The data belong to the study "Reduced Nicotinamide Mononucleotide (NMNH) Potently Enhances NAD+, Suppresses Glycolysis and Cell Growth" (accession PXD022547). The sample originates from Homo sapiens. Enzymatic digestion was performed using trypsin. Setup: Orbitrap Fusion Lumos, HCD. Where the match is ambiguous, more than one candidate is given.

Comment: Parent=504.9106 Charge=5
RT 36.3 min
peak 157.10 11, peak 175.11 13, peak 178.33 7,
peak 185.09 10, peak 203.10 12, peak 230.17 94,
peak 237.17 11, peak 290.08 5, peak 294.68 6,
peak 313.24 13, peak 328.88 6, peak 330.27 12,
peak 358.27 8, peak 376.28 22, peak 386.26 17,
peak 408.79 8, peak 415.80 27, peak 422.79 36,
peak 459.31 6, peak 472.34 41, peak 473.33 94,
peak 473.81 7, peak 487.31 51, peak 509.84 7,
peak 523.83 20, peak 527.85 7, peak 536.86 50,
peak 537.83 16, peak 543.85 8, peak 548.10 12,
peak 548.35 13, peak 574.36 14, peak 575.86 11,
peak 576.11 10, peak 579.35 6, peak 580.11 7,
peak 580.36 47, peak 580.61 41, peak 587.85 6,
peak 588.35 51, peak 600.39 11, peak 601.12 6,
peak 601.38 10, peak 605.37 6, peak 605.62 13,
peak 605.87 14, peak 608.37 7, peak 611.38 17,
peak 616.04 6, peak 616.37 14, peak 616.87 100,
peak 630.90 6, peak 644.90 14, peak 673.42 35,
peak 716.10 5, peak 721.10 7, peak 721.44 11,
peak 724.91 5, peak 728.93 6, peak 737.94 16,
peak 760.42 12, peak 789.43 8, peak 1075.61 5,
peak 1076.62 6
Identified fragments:
  376.28 y1
  473.33 y2
  237.17 y2(2+)
  415.80 y3(2+)
  472.34 y4(2+)
  536.86 y5(2+)
  616.87 y6(2+)
  673.42 y7(2+)
  737.94 y8(2+)
  611.38 y9(3+)
  203.10 b2
  523.83 b5(2+)
  588.35 b6(2+)
  644.90 b7(2+)
  724.91 b8(2+)
  789.43 b9(2+)
  358.27 y1-H2O
  527.85 y5-H2O(2+)
  608.37 y6-NH3(2+)
  728.93 y8-H2O(2+)
  185.09 b2-H2O
  579.35 b6-H2O(2+)
  175.11 a2
  290.08 internal-C[+57.0215]E
  459.31 internal-EK[+229.1629]-CO
  487.31 internal-EK[+229.1629]
  600.39 internal-K[+229.1629]EL
  760.42 internal-K[+229.1629]ELC[+57.0215]
  230.17 intact tag
Top hit: TTEK[+229.1629]K[+229.1629]ELC[+57.0215]ELK[+229.1629]PK[+229.1629]
Confidence: 0.99
Mods: a TMT 6/10/11-plex tag on K4, a TMT 6/10/11-plex tag on K5, carbamidomethylation on C8, a TMT 6/10/11-plex tag on K11 and a TMT 6/10/11-plex tag on K13; Elemental formula: C101[13C]16H202N22[15N]4O31S; Monoisotopic mass: 2519.5168 Da; Error: -0.1 ppm; Explained intensity: 64%; Backbone bonds with an ion: 10 of 12; Observed mass: 2519.517 Da